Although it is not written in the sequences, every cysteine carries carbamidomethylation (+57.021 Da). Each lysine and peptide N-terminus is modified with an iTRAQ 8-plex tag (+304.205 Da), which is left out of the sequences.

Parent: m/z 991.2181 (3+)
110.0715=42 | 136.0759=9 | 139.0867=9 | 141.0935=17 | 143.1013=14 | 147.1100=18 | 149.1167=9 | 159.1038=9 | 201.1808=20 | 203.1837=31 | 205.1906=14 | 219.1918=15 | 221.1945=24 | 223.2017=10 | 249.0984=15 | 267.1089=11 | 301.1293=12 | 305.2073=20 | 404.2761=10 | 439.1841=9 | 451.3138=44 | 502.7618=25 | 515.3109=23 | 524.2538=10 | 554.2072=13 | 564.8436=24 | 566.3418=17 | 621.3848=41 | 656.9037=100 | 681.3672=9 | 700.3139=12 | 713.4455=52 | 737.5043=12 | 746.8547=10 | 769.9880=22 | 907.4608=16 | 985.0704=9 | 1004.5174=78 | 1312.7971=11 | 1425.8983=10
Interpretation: KYEVLALLYHEPPEDDK, firm, 99%
PTMs: only the fixed ones; Formula: C116[13C]21H215N30[15N]3O39; Calculated mass: 2970.6471 Da; Error: -4.9 ppm; Intensity explained: 67%; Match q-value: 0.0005; Source protein: Calsequestrin (CASQ1, A0A8D0QQ55); Neutral mass: 2970.632 Da; Order not shown by the fragments: Y2-E3, Y9-E11, P13-E14
Labelled peaks: y(1) = 451.3138 | y(2) = 566.3418 | y(3) = 681.3672 | y(5) = 907.4608 | y(6) = 1004.5174 | y(6)^2+ = 502.7618 | b(1) = 737.5043 | b(3)^2+ = 515.3109 | b(4)^2+ = 564.8436 | b(5)^2+ = 621.3848 | b(6) = 1312.7971 | b(6)^2+ = 656.9037 | b(7)^2+ = 713.4455 | b(8)^2+ = 769.9880 | HE-H2O internal = 249.0984 | HE internal = 267.1089 | YH internal = 301.1293 | PPEDD internal = 554.2072 | imm(H) = 110.0715 | imm(Y) = 136.0759

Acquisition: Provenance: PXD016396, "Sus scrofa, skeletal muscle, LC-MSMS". The sample was prepared from Sus scrofa domesticus. Recorded for this sample: run type: fraction series; strain: Duroc x Landrace x Large White crossbred; material: longissimus dorsi skeletal muscle; multiplexed diets: control (1.31% lysine), lysine deficiency (0.83% lysine), lysine rescue, pooled reference; fraction: 14. Protein cleavage by trypsin. The mass spectrometer used was Orbitrap Fusion, with HCD as the fragmentation method.